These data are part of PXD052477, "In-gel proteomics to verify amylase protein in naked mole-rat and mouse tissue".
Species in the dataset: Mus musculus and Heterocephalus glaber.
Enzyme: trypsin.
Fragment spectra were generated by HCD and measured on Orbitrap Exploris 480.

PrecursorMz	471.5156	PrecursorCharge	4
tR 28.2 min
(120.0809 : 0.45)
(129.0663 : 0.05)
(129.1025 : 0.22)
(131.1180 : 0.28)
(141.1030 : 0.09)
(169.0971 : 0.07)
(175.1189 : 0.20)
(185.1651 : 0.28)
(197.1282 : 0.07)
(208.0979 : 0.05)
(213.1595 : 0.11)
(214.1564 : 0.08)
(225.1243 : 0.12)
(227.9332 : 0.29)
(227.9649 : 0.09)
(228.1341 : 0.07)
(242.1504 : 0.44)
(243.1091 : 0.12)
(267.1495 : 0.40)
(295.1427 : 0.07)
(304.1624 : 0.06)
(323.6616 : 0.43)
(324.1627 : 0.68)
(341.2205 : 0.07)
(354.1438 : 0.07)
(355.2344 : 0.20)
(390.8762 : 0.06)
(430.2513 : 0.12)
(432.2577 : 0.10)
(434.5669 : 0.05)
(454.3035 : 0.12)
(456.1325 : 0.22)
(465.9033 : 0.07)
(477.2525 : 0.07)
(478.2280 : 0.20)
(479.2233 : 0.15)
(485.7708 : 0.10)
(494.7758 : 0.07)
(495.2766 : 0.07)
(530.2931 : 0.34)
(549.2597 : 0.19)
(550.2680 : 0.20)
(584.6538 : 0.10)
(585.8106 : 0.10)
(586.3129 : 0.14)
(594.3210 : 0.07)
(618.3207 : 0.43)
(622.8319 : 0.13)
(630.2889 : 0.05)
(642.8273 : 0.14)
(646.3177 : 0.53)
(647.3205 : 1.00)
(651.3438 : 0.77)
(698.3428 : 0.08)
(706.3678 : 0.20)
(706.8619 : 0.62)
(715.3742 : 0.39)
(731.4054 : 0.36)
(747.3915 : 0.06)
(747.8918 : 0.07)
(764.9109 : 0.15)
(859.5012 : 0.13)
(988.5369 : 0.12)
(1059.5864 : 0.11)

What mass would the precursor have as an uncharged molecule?
(m/z − 1.00728) × 4 = 1882.033 Da.

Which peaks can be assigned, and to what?
- y1 +R, 175.1189
- y2 +E, 304.1624
- y3 +K, 432.2577
- y5 +GE, 618.3207
- y6 +L, 731.4054
- y7 +K, 859.5012
- y7^2, 430.2513
- y8 +E, 988.5369
- y8^2, 494.7758
- y9 +A, 1059.5864
- y9^2, 530.2931
- y10^2 +Q, 594.3210
- y11^2 +G, 622.8319
- y12^2 +G, 651.3438
- y12^3, 434.5669
- y13^2 +Q, 715.3742
- y13^3, 477.2525
- y14^2 +V, 764.9109
- b2 +LQ, 242.1504
- b3 +L, 355.2344
- b4 +V, 454.3035
- y8-18^2, 485.7708
- y10-17^2, 585.8106
- y12-17^2, 642.8273
- y13-18^2, 706.3678
- y13-17^2, 706.8619
- b2-17, 225.1243
- a2, 214.1564
- internal LV-28, 185.1651
- internal LV, 213.1595
- internal VQ, 228.1341
- internal QGG, 243.1091
- internal QLV, 341.2205
- y8^2 iso1, 495.2766
- y10-17^2 iso1, 586.3129

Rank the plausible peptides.
LQLVQGGQAEKLGEKER [0.99]
Another precursor seems to contribute: FFPASTDR/2 at m/z 470.73, with b2 295.1427, y4 478.2280, y5 549.2597, b5 550.2680, y6 646.3177